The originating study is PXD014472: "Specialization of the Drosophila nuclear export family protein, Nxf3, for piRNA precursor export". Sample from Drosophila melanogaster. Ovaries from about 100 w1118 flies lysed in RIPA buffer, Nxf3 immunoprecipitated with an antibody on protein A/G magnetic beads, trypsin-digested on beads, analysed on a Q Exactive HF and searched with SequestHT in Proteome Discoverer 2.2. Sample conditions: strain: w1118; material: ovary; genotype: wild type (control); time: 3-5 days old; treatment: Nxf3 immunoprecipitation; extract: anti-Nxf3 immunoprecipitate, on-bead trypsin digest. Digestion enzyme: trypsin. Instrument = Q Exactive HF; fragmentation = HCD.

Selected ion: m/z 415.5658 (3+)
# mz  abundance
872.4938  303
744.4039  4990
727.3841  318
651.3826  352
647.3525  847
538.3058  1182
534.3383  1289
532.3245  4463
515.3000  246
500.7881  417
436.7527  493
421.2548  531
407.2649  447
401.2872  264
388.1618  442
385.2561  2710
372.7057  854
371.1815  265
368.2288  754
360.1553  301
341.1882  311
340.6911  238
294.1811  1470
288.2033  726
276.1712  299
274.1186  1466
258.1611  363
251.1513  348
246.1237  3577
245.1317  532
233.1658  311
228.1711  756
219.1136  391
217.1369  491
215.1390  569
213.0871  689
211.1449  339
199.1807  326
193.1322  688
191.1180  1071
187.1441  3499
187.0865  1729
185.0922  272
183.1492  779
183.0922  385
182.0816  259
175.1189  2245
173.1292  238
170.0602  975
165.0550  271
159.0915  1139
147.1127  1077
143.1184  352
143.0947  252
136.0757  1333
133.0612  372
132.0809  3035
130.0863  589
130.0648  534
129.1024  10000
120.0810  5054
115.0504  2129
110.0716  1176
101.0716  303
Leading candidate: SWVKPDFPIR [0.98]
Modified residues: none
Chemical formula: C60H89N15O14
Precursor mass error: +3.4 ppm
Backbone bonds with an ion: 8 of 9
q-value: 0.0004
Order taken from the database: S1-W2
Assignments:
  120.08 immonium F
  159.09 immonium W
  175.12 y1
  183.15 int. PI-CO
  185.09 int. PD-CO
  193.13 y3++
  211.14 int. PI
  213.09 int. PD
  228.17 int. VK
  246.12 a2
  274.12 b2
  288.20 y2
  360.16 int. PDF
  368.23 y3-NH3
  372.71 y6++
  385.26 y3
  436.75 y7++
  515.30 y4-NH3
  532.32 y4
  647.35 y5
  727.38 y6-NH3
  744.40 y6
  872.49 y7